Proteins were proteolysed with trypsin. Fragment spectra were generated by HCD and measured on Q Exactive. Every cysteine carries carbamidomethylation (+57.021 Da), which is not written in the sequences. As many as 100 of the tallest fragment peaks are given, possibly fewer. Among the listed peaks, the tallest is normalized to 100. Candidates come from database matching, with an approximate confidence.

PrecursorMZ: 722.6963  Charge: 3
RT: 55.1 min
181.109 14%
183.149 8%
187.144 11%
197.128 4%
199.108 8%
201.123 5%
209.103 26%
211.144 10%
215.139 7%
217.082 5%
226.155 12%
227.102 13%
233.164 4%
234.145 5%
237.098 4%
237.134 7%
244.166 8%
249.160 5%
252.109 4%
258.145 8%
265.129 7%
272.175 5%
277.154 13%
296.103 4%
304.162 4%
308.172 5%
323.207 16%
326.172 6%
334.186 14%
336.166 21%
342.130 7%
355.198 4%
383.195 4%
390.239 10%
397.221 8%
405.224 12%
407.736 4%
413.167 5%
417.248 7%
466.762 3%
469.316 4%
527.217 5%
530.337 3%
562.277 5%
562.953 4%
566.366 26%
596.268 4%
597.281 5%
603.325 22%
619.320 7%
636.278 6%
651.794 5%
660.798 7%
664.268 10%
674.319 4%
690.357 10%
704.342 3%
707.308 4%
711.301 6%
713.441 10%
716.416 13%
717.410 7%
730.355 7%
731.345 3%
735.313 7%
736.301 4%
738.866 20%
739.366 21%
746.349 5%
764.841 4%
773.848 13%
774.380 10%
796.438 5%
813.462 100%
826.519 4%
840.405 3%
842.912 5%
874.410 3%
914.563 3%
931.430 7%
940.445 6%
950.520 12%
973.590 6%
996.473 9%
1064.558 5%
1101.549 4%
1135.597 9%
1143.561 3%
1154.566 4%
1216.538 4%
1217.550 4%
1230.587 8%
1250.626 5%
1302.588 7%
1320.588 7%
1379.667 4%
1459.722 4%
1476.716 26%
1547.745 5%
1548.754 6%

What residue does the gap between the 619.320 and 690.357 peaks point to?
The residue mass of alanine (A) is 71.037, which matches the gap of 71.037.

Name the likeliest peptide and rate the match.
N(+0.98)GIPVHAPEDANHPLWIER
Estimated confidence: highly likely, 95%

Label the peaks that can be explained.
- 813.462: y(6)
- 1476.716: y(12)
- 603.325: y(4)
- 739.366: y(12)++ isotope
- 738.866: y(12)++
- 334.186: internal-PVH
- 716.416: y(5)
- 405.224: internal-PVHA
- 950.520: y(7)
- 690.357: b(7)
- 664.268: internal-PEDANH
- 774.380: y(13)++
- 1135.597: y(9)
- 996.473: b(18)++
- 397.221: internal-PLW
- 258.145: a(3)
- 342.130: internal-PED
- 417.248: y(3)
- 619.320: b(6)
- 730.355: y(12)-NH3++
- 1548.754: y(13) isotope
- 1547.745: y(13)
- 413.167: internal-APED
- 796.438: y(6)-NH3
- 1250.626: y(10)
- 842.912: y(14)++
- 1064.558: y(8)
- 308.172: internal-VHA
- 304.162: y(2)
- 383.195: b(4)
- 1379.667: y(11)
- 355.198: a(4)
- 466.762: y(7)-H2O++

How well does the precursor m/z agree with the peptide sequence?
The error is +0.8 ppm, given a calculated m/z of 722.6957.

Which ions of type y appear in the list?
y2, y3, y4, y5, y6, y7, y8, y9, y10, y11, y12, y13 and y14.